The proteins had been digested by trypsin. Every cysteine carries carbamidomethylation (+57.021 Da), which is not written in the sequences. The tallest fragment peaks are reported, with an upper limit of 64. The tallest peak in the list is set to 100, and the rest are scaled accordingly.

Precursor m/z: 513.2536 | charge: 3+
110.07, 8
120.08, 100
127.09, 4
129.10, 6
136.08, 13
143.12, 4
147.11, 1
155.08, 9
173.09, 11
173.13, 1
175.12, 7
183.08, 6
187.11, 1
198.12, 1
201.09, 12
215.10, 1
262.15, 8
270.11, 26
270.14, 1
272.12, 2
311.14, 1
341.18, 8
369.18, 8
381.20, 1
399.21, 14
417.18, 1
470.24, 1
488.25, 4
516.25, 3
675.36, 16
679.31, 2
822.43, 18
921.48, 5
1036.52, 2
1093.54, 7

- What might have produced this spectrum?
  EAFPGDVFYIHSR
Estimated confidence: confident
Competing matches: none

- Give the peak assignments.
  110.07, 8 imm H
120.08, 100 imm F
127.09, 4 internal-PG-CO
129.10, 6 ?
136.08, 13 imm Y
143.12, 4 ?
147.11, 1 ?
155.08, 9 internal-PG
173.09, 11 a2
173.13, 1 ?
175.12, 7 y1
183.08, 6 b2-H2O
187.11, 1 internal-DV-CO
198.12, 1 ?
201.09, 12 b2
215.10, 1 internal-DV
262.15, 8 y2
270.11, 26 internal-PGD
270.14, 1 ?
272.12, 2 internal-GDV
311.14, 1 internal-FY
341.18, 8 ?
369.18, 8 internal-PGDV
381.20, 1 y3-H2O
399.21, 14 y3
417.18, 1 internal-FPGD
470.24, 1 ?
488.25, 4 ?
516.25, 3 internal-PGDVF
675.36, 16 y5
679.31, 2 ?
822.43, 18 y6
921.48, 5 ?
1036.52, 2 y8
1093.54, 7 y9